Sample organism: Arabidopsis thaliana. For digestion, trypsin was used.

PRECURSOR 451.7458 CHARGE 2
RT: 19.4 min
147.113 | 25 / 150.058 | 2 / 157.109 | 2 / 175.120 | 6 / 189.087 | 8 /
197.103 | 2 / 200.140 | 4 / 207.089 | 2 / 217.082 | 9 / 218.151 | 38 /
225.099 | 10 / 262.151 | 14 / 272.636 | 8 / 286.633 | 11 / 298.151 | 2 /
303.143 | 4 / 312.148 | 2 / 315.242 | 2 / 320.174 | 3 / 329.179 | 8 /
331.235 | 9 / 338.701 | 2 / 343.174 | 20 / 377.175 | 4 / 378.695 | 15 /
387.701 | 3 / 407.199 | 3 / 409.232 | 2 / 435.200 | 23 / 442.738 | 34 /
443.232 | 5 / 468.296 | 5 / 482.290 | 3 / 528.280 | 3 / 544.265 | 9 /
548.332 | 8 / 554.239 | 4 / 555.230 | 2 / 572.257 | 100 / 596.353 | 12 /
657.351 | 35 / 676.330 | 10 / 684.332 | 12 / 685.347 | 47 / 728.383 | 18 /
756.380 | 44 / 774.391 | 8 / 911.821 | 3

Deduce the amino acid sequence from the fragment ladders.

The precursor at m/z 451.7458, charge 2+, has a neutral mass of 901.477 Da.

With water plus a proton (19.018) as the starting point, the y ladder from the C-terminus reads:
y1 147.113: +128.095 = K
y2 218.151: +71.038 = A
y3 331.235: +113.084 = L/I
y4 468.296: +137.061 = H
Going from the last y ion to the whole peptide (MH+): 434.19 = a gap of unknown composition

b ions, from the N-terminus, starting at a proton (1.007):
b2 320.174: +319.167 = a gap that may be R + Y (this step gives no order)
b3 435.200: +115.026 = D
b4 572.257: +137.057 = H
b5 685.347: +113.090 = L/I
b6 756.380: +71.033 = A
Remainder from the last b ion to MH+ minus water: 128.09 = K

Together the steps give <319.167>DHLAK, with each open stretch written as its mass. L = Leu or Ile.

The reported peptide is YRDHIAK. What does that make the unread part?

The gap of 319.167 is YR, calculated 319.164.
Peptide mass: 901.477 Da (calculated).

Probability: 0.98
Assigned peaks:
y1 147.113
y2-H2O 200.140
y2 218.151
b4(2+) 286.633
b2-NH3 303.143
b2 320.174
y3 331.235
b5(2+) 343.174
b6(2+) 378.695
a3 407.199
b3 435.200
precursor-H2O(2+) 442.738
precursor-NH3(2+) 443.232
y4 468.296
a4 544.265
b4-NH3 555.230
b4 572.257
a5 657.351
b5 685.347
a6 728.383
b6 756.380